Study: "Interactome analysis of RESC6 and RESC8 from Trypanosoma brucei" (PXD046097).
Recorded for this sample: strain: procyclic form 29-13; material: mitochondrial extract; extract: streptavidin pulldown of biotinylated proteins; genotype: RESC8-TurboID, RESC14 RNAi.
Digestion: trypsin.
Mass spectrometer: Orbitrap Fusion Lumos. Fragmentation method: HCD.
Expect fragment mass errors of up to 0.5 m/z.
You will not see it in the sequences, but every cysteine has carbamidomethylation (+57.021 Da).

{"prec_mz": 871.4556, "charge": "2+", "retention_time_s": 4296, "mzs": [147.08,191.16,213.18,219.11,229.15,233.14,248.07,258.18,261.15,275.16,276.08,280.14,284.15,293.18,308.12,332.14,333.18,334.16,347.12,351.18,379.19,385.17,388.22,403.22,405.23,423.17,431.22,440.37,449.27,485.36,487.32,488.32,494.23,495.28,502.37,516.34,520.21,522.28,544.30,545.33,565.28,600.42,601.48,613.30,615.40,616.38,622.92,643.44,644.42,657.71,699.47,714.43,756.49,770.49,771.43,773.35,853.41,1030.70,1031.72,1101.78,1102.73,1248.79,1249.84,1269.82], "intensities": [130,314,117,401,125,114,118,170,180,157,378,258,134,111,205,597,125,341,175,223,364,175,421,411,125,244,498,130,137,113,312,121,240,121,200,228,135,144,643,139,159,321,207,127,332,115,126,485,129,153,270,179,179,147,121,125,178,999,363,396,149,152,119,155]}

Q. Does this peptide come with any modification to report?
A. No.

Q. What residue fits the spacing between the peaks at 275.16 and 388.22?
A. The observed gap, 113.06, agrees with the residue mass of leucine or isoleucine (L/I), 113.08.

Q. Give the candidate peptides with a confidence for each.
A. FADCFAPYAVLVLQK
Estimated probability: 99%

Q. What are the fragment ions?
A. 147.08 is y1, 191.16 is a2, 219.11 is b2, 258.18 is y2-NH3, 275.16 is y2, 334.16 is b3, 388.22 is y3, 487.32 is y4, 488.32 is y4 iso1, 494.23 is b4, 600.42 is y5, 613.30 is a5, 699.47 is y6, 770.49 is y7, 1030.70 is y9, 1031.72 is y9 iso1, 1101.78 is y10, 1102.73 is y10 iso1, 1248.79 is y11, 1249.84 is y11 iso1

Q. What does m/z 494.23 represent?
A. m/z 494.23 is labelled b4, which refers to the first 4 residues (FADC), charge 1+.

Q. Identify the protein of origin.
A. Reticulon-like protein (Tb06.4F7.620, Q585Y2), residues 85 to 99.